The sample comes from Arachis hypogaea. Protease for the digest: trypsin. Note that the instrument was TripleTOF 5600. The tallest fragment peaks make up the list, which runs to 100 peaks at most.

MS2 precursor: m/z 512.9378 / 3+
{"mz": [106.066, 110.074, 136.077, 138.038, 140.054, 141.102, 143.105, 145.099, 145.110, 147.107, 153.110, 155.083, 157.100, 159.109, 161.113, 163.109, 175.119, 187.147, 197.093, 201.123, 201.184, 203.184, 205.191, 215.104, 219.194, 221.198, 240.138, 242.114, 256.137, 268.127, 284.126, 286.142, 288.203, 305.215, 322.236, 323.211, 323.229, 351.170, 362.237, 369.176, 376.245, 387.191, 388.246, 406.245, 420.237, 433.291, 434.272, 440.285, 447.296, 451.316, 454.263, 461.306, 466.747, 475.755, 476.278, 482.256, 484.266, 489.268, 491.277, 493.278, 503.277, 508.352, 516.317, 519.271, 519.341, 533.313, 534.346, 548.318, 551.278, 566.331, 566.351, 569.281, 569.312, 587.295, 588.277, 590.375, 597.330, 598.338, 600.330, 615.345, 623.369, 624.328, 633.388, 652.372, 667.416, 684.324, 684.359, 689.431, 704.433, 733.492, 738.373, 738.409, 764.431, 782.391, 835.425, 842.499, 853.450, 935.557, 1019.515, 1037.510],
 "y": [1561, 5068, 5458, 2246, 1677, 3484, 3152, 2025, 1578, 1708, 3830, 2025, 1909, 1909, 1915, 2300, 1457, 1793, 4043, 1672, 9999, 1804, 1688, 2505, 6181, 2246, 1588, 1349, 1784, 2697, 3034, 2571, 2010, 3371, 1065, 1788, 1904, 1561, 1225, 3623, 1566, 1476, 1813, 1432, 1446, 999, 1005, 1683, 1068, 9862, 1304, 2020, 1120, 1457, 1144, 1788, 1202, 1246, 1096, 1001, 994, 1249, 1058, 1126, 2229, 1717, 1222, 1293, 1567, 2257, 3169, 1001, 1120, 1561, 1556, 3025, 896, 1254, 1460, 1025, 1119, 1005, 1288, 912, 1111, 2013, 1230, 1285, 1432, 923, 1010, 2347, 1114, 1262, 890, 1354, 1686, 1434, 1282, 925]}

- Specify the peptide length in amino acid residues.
  It contains 12 residues.

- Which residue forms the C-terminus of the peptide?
  It is lysine (K).

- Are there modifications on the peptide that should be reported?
  Yes, record acetylation on the N-terminus and an iTRAQ 8-plex tag on K12.

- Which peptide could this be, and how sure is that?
  [+42.0106]-ATATLSPADTDK[+304.2054]
Confidence in the match: 99%

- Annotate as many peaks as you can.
  b(2)-H2O 197.093
b(2) 215.104
b(3)-H2O 268.127
internal PAD 284.126
b(3) 286.142
tag ion 305.215
b(4)-H2O 369.176
b(4) 387.191
y(1) 451.316
y(6)-H2O++ 466.747
y(6)++ 475.755
b(5)-H2O 482.256
y(7)++ 519.271
y(2) 566.351
b(6) 587.295
b(7) 684.359
y(5) 853.450
y(7)-H2O 1019.515

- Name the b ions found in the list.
  b2, b3, b4, b6 and b7.